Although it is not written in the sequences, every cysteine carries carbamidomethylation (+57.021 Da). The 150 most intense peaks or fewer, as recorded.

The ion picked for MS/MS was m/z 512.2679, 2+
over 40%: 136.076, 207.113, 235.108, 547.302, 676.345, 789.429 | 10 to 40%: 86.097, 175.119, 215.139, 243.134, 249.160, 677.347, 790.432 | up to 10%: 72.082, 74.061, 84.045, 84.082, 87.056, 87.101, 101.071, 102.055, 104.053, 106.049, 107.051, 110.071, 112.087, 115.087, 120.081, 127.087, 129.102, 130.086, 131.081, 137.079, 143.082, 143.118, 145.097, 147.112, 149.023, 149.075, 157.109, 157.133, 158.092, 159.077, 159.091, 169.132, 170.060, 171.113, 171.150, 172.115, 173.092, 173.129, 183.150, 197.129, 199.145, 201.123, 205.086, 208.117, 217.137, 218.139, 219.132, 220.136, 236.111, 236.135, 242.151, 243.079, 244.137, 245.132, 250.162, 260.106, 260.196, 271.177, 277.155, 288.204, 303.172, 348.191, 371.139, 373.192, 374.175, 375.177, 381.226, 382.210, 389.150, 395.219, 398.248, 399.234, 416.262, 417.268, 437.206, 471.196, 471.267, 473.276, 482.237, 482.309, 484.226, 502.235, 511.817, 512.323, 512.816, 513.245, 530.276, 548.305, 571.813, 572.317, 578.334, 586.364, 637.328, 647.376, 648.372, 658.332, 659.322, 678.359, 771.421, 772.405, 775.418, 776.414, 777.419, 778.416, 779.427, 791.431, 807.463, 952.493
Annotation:
y1+ +R	175.12
y2+ +L	288.20
y3+ +Q	416.26
y4+ +M	547.30
y5+ +E	676.35
y6+ +L	789.43
y6++	395.22
y7+ +Y	952.49
b2+ +AY	235.11
b3+ +L	348.19
y1-H2O+	157.11
y1-NH3+	158.09
y2-NH3+	271.18
y3-H2O+	398.25
y3-NH3+	399.23
y4-NH3+	530.28
y5-H2O+	658.33
y5-NH3+	659.32
y6-H2O+	771.42
y6-NH3+	772.41
a2+	207.11
int LE-CO	215.14
int QL	242.15
int LE	243.13
int YL-CO	249.16
int MQ	260.11
int YL	277.16
int EMQ-H2O	371.14
int MQL	373.19
int LEM	374.18
int EMQ	389.15
int LEMQ	502.24
imm. E-H2O	84.05
imm. L/I	86.10
imm. Q	101.07
imm. E	102.06
imm. M	104.05
imm. R-NH3	112.09
imm. Y	136.08
imm. L/I isotope	87.10
imm. Y isotope	137.08
a2+ isotope	208.12
b2+ isotope	236.11
int LE isotope	244.14
int YL-CO isotope	250.16
y3+ isotope	417.27
y4+ isotope	548.31
y5+ isotope	677.35
y6+ isotope	790.43
y6+ 2nd isotope	791.43
Putative peptide: AYLEMQLR (0.99)
Elemental formula: C45H74N12O13S
Mass error: -0.6 ppm
Share of listed intensity explained: 86%
Bonds covered: 7 of 7
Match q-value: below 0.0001
From protein: Cell wall synthesis protein Wag31 (FRAAL2205, Q0RNN2)
Organism: Frankia alni
Observed mass: 1022.521 Da
Order not shown by the fragments: none

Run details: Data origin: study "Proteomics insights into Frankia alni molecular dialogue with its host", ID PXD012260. The sample material stems from Frankia alni ACN14a. Sample conditions: strain: ACN14a. Protein cleavage by trypsin. These spectra were measured on Q Exactive.